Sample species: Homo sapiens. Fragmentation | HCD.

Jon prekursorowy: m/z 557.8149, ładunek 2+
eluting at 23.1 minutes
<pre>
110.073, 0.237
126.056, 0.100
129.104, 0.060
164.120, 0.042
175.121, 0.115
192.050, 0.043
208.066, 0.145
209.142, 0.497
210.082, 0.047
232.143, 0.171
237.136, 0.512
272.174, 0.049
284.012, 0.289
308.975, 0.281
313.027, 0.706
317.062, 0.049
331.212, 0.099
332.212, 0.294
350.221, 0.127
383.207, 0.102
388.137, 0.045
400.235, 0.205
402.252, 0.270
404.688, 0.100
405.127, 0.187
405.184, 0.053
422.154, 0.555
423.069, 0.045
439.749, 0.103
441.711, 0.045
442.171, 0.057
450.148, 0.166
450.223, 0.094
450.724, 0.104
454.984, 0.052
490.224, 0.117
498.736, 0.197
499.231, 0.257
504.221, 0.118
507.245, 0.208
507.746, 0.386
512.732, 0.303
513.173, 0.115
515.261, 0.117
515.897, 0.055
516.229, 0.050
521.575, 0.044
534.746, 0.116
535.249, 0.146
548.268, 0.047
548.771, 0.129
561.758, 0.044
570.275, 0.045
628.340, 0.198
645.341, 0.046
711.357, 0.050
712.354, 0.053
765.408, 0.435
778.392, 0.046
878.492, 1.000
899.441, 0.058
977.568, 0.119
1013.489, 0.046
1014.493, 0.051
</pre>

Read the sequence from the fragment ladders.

Precursor m/z = 557.8149, charge = 2+, neutral mass = 1113.615 Da.

We read the y series from the C-terminus, starting from water plus a proton (19.018):
y1 175.121: +156.103 = R
y2 272.174: +97.053 = P
y3 400.235: +128.061 = Q
y4 515.261: +115.026 = D
y6 765.408: +250.147 = a gap that could be H + L/I
y7 878.492: +113.084 = L/I
y8 977.568: +99.076 = V
Last y -> MH+ (whole peptide): 137.05 = H

b series, read from the N-terminus, starting from a proton (1.007):
b2 237.136: +236.129 = a gap that could be H + V
b3 350.221: +113.085 = L/I

So far the sequence reads HVL[250.147]DQPR, with masses in place of the unread parts. Leu and Ile weigh the same, so both are written L.

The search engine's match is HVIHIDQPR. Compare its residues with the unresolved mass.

HI accounts for the 250.147 gap (calc. 250.143).
Total: 1113.604 Da calculated, 1113.615 Da from the precursor.

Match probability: 99%
What each peak is:
Imm-H	110.073
y1	175.121
a2	209.142
b2	237.136
y2	272.174
b3-H2O	332.212
b3	350.221
y6^2	383.207
y3	400.235
y7^2	439.749
y4	515.261
y6	765.408
y7	878.492
y8	977.568